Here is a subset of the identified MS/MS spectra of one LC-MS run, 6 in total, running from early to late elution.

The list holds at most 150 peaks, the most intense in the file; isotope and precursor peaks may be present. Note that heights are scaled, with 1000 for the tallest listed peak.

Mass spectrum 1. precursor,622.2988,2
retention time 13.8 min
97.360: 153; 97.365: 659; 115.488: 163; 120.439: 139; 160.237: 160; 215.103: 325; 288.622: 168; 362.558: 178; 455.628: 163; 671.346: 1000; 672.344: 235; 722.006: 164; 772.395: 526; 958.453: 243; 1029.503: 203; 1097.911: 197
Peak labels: 671.346 y6 | 772.395 y7 +T | 958.453 y9 +GE | 1029.503 y10 +A | 215.103 b2 +VD | 672.344 y6 isotope
Possible identities: {"VDAGETPEQAAR": "90%"}
Formula: C50H82N16O21
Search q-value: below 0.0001
Neutral mass: 1242.583 Da

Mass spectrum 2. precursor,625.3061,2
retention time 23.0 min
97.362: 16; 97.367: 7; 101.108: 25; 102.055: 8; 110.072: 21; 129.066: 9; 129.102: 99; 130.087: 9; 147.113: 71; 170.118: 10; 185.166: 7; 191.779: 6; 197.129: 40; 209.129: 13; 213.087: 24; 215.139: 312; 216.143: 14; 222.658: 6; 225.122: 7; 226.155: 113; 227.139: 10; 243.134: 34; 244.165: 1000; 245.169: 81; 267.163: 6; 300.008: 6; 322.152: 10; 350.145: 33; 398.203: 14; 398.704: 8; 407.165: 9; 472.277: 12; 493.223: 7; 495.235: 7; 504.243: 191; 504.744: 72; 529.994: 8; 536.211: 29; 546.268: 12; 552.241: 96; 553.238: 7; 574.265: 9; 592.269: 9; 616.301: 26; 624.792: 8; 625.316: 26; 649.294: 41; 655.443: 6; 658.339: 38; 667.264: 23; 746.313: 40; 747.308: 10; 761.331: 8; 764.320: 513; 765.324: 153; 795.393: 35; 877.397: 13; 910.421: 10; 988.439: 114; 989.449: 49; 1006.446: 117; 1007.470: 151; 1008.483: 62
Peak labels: 147.113 y1 +K | 244.165 y2 +P | 472.277 y4 +LD | 658.339 y6 +GE | 795.393 y7 +H | 398.203 y7²⁺ | 910.421 y8 +D | 1007.470 y9 +P | 504.243 y9²⁺ | 243.134 b2 +EI | 592.269 b5 +PDH | 649.294 b6 +G | 1006.446 b9 +ELD | 129.102 y1-H2O | 130.087 y1-NH3 | 226.155 y2-H2O | 227.139 y2-NH3 | 495.235 y9-H2O²⁺ | 225.122 b2-H2O | 574.265 b5-H2O | 988.439 b9-H2O | 102.055 a1 | 215.139 a2 | 616.301 precursor-H2O²⁺ | 213.087 internal PD | 350.145 internal PDH | 407.165 internal PDHG | 536.211 internal PDHGE | 101.108 immonium K | 110.072 immonium H | 216.143 a2 isotope | 245.169 y2 isotope | 398.704 y7²⁺ isotope | 504.744 y9²⁺ isotope | 989.449 b9-H2O isotope
Possible identities: {"EIPDHGELDPK": "99%"}
Formula: C54H84N14O20
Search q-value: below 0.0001
Neutral mass: 1248.598 Da

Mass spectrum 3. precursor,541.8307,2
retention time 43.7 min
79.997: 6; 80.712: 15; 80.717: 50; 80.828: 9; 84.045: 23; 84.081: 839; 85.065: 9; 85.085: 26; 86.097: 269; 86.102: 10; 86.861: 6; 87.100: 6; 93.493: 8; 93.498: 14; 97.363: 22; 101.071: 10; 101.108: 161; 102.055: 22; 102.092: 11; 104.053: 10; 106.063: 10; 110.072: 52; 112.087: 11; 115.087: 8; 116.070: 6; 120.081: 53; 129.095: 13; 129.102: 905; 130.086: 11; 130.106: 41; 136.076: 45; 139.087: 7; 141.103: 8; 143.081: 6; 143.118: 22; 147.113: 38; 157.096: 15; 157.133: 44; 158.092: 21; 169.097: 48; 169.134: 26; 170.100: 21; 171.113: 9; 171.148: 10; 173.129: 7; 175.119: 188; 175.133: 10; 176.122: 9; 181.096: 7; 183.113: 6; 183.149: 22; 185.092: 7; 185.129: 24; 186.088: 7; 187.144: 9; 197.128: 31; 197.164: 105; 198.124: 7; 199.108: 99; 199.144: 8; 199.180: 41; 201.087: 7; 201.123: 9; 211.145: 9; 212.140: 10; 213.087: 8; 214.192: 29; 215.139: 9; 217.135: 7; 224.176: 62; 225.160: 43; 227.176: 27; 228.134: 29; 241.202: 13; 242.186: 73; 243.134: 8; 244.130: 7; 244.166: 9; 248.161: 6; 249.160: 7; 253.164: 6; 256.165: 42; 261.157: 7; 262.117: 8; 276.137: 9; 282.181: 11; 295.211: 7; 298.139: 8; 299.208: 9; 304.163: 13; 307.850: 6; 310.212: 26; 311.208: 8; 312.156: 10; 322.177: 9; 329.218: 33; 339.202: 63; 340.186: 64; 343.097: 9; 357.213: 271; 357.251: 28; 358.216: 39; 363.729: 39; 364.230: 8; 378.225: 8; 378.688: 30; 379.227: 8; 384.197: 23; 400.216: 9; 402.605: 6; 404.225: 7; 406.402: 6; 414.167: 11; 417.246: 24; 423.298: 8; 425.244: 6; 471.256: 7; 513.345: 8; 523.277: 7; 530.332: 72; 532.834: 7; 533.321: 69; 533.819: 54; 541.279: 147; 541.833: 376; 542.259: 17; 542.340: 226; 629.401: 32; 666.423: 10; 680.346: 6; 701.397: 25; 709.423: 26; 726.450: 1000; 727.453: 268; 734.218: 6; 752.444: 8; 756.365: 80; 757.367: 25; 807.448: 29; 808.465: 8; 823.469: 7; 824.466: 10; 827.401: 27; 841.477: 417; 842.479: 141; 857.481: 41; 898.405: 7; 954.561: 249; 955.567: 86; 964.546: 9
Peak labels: 175.119 y1 +R | 304.163 y2 +E | 417.246 y3 +L | 530.332 y4 +L | 629.401 y5 +V | 726.450 y6 +P | 363.729 y6²⁺ | 841.477 y7 +D | 954.561 y8 +L | 242.186 b2 +KL | 357.213 b3 +D | 666.423 b6 +PVL | 158.092 y1-NH3 | 400.216 y3-NH3 | 709.423 y6-NH3 | 823.469 y7-H2O | 224.176 b2-H2O | 225.160 b2-NH3 | 339.202 b3-H2O | 340.186 b3-NH3 | 101.108 a1 | 214.192 a2 | 329.218 a3 | 533.321 precursor-NH3²⁺ | 541.833 precursor²⁺ | 169.134 internal PV-CO | 185.092 internal DP-CO | 197.128 internal PV | 199.180 internal LL-CO | 213.087 internal DP | 215.139 internal LE-CO | 227.176 internal LL | 243.134 internal LE | 310.212 internal PVL | 312.156 internal DPV | 423.298 internal PVLL | 84.045 immonium E-H2O | 84.081 immonium K-NH3 | 86.097 immonium L/I | 102.055 immonium E | 112.087 immonium R-NH3 | 85.085 immonium K-NH3 isotope | 87.100 immonium L/I isotope | 176.122 y1 isotope | 358.216 b3 isotope | 364.230 y6²⁺ isotope | 533.819 precursor-NH3²⁺ isotope | 542.340 precursor²⁺ isotope | 727.453 y6 isotope | 842.479 y7 isotope | 955.567 y8 isotope
Possible identities: {"KLDPVLLER": "99%"}
Formula: C49H87N13O14
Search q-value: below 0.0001
Neutral mass: 1081.647 Da

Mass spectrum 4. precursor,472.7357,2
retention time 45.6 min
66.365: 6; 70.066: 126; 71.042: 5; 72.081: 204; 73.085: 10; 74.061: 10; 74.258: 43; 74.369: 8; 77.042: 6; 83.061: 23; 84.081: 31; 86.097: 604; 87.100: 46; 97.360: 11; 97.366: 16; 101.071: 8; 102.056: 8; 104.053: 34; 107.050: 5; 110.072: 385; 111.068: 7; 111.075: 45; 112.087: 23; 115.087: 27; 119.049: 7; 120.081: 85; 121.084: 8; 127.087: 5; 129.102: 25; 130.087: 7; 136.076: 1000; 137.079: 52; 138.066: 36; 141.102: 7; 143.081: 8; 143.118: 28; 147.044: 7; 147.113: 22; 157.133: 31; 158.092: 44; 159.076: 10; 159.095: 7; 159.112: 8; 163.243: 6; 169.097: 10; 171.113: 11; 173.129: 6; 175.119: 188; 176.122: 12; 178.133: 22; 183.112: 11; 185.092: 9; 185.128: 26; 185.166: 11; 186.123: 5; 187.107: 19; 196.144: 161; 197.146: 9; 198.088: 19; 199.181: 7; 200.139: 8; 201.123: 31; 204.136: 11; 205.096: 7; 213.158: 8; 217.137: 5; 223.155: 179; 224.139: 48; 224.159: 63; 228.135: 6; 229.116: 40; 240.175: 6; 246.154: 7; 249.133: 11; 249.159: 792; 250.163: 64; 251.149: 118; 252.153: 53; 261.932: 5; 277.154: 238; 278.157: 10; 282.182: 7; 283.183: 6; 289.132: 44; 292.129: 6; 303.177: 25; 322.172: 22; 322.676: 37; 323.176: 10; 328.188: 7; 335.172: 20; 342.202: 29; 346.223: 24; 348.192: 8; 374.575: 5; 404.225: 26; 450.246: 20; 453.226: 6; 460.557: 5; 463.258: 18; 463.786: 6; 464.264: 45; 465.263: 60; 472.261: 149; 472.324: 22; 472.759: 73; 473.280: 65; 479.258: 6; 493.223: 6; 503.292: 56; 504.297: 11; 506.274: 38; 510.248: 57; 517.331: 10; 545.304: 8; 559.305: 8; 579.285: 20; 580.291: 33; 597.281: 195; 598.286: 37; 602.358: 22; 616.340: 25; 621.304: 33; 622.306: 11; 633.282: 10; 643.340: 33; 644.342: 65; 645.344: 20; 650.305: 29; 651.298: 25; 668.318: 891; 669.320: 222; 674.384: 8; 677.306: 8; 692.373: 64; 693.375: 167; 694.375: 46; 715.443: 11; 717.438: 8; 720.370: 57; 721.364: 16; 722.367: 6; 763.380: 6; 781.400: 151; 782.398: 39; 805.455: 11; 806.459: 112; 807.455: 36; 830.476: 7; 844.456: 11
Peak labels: 175.119 y1 +R | 453.226 y3 +FM | 510.248 y4 +G | 597.281 y5 +S | 668.318 y6 +A | 781.400 y7 +L | 277.154 b2 +YL | 348.192 b3 +A | 158.092 y1-NH3 | 289.132 y2-NH3 | 493.223 y4-NH3 | 650.305 y6-H2O | 621.304 b6-H2O | 249.159 a2 | 157.133 internal LA-CO | 159.076 internal AS | 185.128 internal LA | 205.096 internal GF | 292.129 internal SGF | 86.097 immonium L/I | 104.053 immonium M | 112.087 immonium R-NH3 | 120.081 immonium F | 136.076 immonium Y | 87.100 immonium L/I isotope | 121.084 immonium F isotope | 137.079 immonium Y isotope | 159.095 y1-NH3 isotope | 176.122 y1 isotope | 250.163 a2 isotope | 278.157 b2 isotope | 598.286 y5 isotope | 622.306 b6-H2O isotope | 669.320 y6 isotope | 782.398 y7 isotope
Possible identities: {"YLASGFMR": "99%"}
Formula: C43H65N11O11S
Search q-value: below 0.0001
Neutral mass: 943.457 Da
Further peaks fit a co-eluting peptide: HLLDFAAR, charge 2, m/z 471.76; its peaks: 246.154 y2 | 251.149 b2 | 464.264 y4 | 479.258 b4 | 579.285 y5 | 692.373 y6 | 805.455 y7

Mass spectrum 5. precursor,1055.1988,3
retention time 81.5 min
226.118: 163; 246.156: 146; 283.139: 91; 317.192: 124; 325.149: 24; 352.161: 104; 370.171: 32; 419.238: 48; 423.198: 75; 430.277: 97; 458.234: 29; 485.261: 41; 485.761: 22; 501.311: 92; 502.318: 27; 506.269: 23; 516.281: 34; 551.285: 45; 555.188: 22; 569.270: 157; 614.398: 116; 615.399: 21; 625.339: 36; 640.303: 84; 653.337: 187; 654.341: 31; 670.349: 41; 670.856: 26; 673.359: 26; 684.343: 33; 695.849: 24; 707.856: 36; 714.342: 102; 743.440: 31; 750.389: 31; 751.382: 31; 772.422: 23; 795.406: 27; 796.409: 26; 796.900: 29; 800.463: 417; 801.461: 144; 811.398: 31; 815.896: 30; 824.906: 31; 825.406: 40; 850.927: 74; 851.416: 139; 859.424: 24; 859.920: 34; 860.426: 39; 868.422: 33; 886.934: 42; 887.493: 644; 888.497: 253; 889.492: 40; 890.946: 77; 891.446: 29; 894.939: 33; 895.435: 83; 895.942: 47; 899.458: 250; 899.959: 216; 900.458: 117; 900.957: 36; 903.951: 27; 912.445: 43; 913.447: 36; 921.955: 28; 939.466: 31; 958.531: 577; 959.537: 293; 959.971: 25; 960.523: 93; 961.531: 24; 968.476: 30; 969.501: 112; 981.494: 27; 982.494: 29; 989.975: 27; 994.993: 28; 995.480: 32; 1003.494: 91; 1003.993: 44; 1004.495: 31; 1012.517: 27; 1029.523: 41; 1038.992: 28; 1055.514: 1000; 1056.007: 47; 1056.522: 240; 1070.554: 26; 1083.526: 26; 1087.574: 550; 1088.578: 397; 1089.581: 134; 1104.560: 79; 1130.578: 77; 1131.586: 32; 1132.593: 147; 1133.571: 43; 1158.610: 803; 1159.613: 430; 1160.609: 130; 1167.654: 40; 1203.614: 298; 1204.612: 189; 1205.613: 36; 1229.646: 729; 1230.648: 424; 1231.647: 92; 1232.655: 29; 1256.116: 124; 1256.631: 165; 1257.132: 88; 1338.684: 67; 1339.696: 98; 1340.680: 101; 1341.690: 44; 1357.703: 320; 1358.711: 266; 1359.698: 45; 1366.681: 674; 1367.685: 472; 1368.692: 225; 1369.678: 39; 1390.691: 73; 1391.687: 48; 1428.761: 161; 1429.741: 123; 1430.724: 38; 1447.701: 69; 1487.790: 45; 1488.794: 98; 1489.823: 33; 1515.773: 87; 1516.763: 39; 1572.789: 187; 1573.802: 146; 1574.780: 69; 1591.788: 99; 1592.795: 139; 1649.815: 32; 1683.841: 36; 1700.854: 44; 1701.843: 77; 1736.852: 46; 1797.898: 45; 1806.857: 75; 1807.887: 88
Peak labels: 246.156 y2 +AR | 317.192 y3 +A | 430.277 y4 +L | 501.311 y5 +A | 614.398 y6 +L | 743.440 y7 +E | 800.463 y8 +G | 887.493 y9 +S | 958.531 y10 +A | 1087.574 y11 +E | 1158.610 y12 +A | 1229.646 y13 +A | 1357.703 y14 +Q | 1515.773 y16 +SA | 1572.789 y17 +G | 1700.854 y18 +Q | 850.927 y18²⁺ | 1797.898 y19 +P | 899.458 y19²⁺ | 1256.116 y26²⁺ | 516.281 b5 | 653.337 b6 +H | 750.389 b7 +P | 960.523 b9 +PL | 1203.614 b12 +GAD | 1366.681 b13 +Y | 1591.788 b15 +PQ | 824.906 b16²⁺ +G | 868.422 b17²⁺ +S | 1806.857 b18 +A | 903.951 b18²⁺ | 1003.494 b20²⁺ +QA | 1070.554 y11-NH3 | 1339.696 y14-H2O | 1340.680 y14-NH3 | 670.349 y14-H2O²⁺ | 1683.841 y18-NH3 | 890.946 y19-NH3²⁺ | 1574.780 b15-NH3 | 815.896 b16-H2O²⁺ | 859.424 b17-H2O²⁺ | 859.920 b17-NH3²⁺ | 894.939 b18-H2O²⁺ | 895.435 b18-NH3²⁺ | 1338.684 a13 | 226.118 internal PQ | 283.139 internal PQG | 370.171 internal PQGS | 419.238 internal PALH | 551.285 internal PPLGAD | 569.270 internal PQGSAQ | 502.318 y5 isotope | 615.399 y6 isotope | 654.341 b6 isotope | 670.856 y14-H2O²⁺ isotope | 801.461 y8 isotope | 825.406 b16²⁺ isotope | 860.426 b17-NH3²⁺ isotope | 888.497 y9 isotope | 891.446 y19-NH3²⁺ isotope | 895.942 b18-NH3²⁺ isotope | 899.959 y19²⁺ isotope | 900.458 y19²⁺ 2nd isotope | 900.957 y19²⁺ 3rd isotope | 959.537 y10 isotope | 961.531 b9 isotope | 1003.993 b20²⁺ isotope | 1004.495 b20²⁺ 2nd isotope | 1088.578 y11 isotope | 1089.581 y11 2nd isotope | 1159.613 y12 isotope | 1160.609 y12 2nd isotope | 1204.612 b12 isotope | 1205.613 b12 2nd isotope | 1230.648 y13 isotope | 1231.647 y13 2nd isotope | 1232.655 y13 3rd isotope | 1341.690 y14-NH3 isotope | 1358.711 y14 isotope | 1367.685 b13 isotope | 1368.692 b13 2nd isotope | 1573.802 y17 isotope | 1592.795 b15 isotope | 1701.843 y18 isotope
Possible identities: {"SFPALHPPLGADYPQGSAQAAEASGELALAAR": "99%"}
Formula: C140H215N39O45
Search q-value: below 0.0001
Neutral mass: 3162.575 Da

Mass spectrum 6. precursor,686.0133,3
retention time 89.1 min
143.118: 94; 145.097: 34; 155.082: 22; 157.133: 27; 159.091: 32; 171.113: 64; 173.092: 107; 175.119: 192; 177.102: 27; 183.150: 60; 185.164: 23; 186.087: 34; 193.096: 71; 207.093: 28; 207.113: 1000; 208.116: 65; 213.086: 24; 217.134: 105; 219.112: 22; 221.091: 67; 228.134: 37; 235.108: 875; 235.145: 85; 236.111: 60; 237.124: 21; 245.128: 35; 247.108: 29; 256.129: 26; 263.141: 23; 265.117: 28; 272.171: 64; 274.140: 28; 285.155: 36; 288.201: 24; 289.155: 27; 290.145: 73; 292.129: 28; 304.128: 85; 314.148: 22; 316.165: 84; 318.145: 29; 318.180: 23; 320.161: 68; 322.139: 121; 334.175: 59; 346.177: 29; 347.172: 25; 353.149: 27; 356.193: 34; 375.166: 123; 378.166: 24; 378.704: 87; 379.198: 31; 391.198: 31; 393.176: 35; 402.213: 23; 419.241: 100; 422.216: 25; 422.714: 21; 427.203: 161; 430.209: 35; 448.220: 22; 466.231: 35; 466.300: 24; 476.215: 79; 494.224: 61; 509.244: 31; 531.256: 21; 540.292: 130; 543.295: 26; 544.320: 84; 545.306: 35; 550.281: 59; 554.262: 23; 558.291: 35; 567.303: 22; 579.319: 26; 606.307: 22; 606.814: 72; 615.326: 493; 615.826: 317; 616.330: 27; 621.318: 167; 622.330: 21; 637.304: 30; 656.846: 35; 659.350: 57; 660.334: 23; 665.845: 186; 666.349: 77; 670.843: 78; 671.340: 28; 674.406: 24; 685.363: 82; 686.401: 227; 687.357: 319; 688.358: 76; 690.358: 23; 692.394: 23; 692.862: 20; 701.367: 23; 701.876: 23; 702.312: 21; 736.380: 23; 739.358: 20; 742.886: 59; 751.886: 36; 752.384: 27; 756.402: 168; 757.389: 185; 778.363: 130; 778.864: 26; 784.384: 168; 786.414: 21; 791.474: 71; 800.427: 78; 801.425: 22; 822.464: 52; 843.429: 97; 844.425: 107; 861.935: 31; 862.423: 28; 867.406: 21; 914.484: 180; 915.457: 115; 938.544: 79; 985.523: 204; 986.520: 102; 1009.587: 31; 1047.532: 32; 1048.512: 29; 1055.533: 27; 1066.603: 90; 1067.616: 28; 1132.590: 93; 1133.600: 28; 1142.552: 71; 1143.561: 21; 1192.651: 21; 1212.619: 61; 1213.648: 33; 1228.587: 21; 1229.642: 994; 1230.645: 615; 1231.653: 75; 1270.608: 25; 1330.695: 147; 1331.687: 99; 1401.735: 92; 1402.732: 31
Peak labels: 175.119 y1 +R | 290.145 y2 +D | 427.203 y3 +H | 540.292 y4 +I | 914.484 y7 +NIF | 985.523 y8 +A | 1132.590 y9 +F | 1229.642 y10 +P | 615.326 y10²⁺ | 1330.695 y11 +T | 665.845 y11²⁺ | 1401.735 y12 +A | 701.367 y12²⁺ | 751.886 y13²⁺ +T | 861.935 y15²⁺ +GY | 235.108 b2 +AY | 334.175 b3 +V | 391.198 b4 +G | 554.262 b5 +Y | 1142.552 b11 | 558.291 y9-NH3²⁺ | 1212.619 y10-NH3 | 606.814 y10-NH3²⁺ | 656.846 y11-H2O²⁺ | 692.862 y12-NH3²⁺ | 742.886 y13-H2O²⁺ | 316.165 b3-H2O | 637.304 b6-H2O | 207.113 a2 | 145.097 internal TA-CO | 155.082 internal TA-H2O | 173.092 internal TA | 186.087 internal AN | 193.096 internal GY-CO | 217.134 internal PF-CO | 219.112 internal FA | 221.091 internal GY | 228.134 internal NI | 235.145 internal YV-CO | 237.124 internal YT-CO | 245.128 internal PF | 247.108 internal YT-H2O | 256.129 internal TAT-H2O | 263.141 internal YV | 265.117 internal YT | 274.140 internal TAT | 304.128 internal GYT-H2O | 320.161 internal YVG | 322.139 internal GYT | 346.177 internal TPF | 393.176 internal GYTA | 430.209 internal PFAN | 543.295 internal PFANI | 690.358 internal PFANIF | 208.116 a2 isotope | 236.111 b2 isotope | 615.826 y10²⁺ isotope | 616.330 y10²⁺ 2nd isotope | 666.349 y11²⁺ isotope | 752.384 y13²⁺ isotope | 986.520 y8 isotope | 1133.600 y9 isotope | 1143.561 b11 isotope | 1230.645 y10 isotope | 1231.653 y10 2nd isotope | 1331.687 y11 isotope | 1402.732 y12 isotope
Possible identities: {"AYVGYTATPFANIFIHDR": "99%"}
Formula: C97H138N24O26
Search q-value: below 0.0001
Neutral mass: 2055.018 Da

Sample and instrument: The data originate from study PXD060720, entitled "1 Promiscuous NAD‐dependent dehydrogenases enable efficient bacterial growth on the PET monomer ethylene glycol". Taxon: Paracoccus denitrificans SD1. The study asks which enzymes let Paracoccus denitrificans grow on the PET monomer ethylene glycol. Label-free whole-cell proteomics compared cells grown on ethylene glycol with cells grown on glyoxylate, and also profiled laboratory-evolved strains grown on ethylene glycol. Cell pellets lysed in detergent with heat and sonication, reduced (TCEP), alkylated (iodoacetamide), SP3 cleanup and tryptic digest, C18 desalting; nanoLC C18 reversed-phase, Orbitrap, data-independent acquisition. Recorded for this sample: material: cells. The protease used was trypsin. Tandem mass spectra were obtained on Orbitrap Exploris 480 by means of HCD fragmentation.